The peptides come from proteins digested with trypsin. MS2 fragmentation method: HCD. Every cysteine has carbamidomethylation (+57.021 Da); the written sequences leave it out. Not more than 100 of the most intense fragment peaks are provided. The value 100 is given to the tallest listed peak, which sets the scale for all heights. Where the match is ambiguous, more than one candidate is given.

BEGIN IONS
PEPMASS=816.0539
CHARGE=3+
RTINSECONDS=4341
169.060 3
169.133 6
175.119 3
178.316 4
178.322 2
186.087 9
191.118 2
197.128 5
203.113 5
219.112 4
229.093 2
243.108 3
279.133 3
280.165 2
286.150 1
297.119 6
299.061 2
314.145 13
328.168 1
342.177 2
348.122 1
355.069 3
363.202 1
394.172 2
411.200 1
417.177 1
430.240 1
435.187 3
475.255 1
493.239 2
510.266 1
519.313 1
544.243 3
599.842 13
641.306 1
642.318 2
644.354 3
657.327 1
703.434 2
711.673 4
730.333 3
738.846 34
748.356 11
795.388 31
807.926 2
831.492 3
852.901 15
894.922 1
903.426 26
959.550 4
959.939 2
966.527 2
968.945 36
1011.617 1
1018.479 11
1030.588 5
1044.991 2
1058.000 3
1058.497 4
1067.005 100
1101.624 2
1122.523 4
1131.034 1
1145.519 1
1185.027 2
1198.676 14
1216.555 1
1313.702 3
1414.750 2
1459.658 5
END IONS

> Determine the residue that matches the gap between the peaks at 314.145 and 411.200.
The peaks are 97.055 apart, matching proline (P) with residue mass 97.053.

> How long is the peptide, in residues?
Its length is 21 residues.

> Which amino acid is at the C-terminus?
Arginine, i.e. R.

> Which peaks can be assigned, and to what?
175.119 is y1; 644.354 is y5; 738.846 is y12++; 795.388 is y13++; 852.901 is y14++; 903.426 is y15++; 968.945 is y16++; 1018.479 is y17++; 1067.005 is y18++; 711.673 is y18+++; 1131.034 is y19++; 186.087 is b2; 314.145 is b3; 411.200 is b4; 510.266 is b5; 641.306 is b6; 1459.658 is y12-NH3; 730.333 is y12-NH3++; 959.939 is y16-H2O++; 1058.000 is y18-H2O++; 1058.497 is y18-NH3++; 1122.523 is y19-NH3++; 169.060 is b2-NH3; 297.119 is b3-NH3; 394.172 is b4-NH3; 493.239 is b5-NH3; 286.150 is a3; 169.133 is int PV-CO; 197.128 is int PV; 243.108 is int NQ; 328.168 is int PVM; 348.122 is int MTD; 544.243 is int PVMTD; 657.327 is int PVMTDI

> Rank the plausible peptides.
ANQPVMTDIPCTTCGRPMQIR (99%)